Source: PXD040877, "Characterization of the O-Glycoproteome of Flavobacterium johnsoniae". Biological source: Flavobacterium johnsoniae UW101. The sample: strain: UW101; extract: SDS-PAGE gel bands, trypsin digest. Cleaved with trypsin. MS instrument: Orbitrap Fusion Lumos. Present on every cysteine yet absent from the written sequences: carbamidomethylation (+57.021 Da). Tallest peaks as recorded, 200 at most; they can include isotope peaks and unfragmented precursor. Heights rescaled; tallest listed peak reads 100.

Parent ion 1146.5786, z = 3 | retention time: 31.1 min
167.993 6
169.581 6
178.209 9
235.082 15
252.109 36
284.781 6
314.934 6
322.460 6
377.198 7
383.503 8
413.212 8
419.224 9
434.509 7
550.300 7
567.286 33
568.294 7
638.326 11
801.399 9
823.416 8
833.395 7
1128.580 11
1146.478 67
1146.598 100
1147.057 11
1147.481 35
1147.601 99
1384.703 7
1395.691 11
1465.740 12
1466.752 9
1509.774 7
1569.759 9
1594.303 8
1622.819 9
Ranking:
  NHPDNKLPHNIDLHAVTGPGGGATSSLVAPGHEK (prob. 60%)
Peak labels:
- b2-NH3, 235.082
- b2, 252.109
- y3, 413.212
- y5, 567.286
- y5+i, 568.294
- y6, 638.326
- b7-H2O, 801.399
- b14²⁺, 823.416
- b12, 1395.691
- y18, 1622.819